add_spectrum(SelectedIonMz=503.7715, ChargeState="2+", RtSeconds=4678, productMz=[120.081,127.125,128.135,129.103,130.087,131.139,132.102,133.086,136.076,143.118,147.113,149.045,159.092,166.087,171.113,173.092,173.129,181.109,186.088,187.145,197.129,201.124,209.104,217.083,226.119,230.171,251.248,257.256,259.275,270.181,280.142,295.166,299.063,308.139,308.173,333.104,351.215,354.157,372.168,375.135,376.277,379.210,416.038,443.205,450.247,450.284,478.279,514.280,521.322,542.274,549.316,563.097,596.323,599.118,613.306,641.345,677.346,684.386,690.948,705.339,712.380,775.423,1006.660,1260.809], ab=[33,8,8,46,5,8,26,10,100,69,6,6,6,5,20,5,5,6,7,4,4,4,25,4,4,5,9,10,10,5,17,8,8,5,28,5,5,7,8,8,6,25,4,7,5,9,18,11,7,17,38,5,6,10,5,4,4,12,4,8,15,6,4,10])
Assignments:
132.10 y1
295.17 y2
171.11 b2
270.18 b3
478.28 b5
549.32 b6
712.38 b7
143.12 a2
450.28 a5
521.32 a6
684.39 a7
280.14 internal-AHA
308.17 internal-VAH
372.17 internal-HAY
379.21 internal-VAHA
443.21 internal-AHAY
136.08 Y immonium
Candidate peptides:
* AVVAHAYYL (confidence 99%)
Formula: C49H71N11O12; Cleavages seen: 6 of 8; Source protein: E3 ubiquitin-protein ligase synoviolin (SYVN1, Q86TM6); Residues: 17-25; Organism: Homo sapiens; Precursor neutral mass: 1005.528 Da; Order not shown by the fragments: A1-V2, A4-H5

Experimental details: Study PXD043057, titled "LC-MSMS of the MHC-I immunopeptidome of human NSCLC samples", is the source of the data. The material is from Homo sapiens. Recorded for this sample: material: lung tumor tissue; clinical group: non-small cell lung carcinoma; extract: MHC class I immunoprecipitation (W6/32), eluted peptides. Digestion protocol: none (no protease). Instrument used: orbitrap.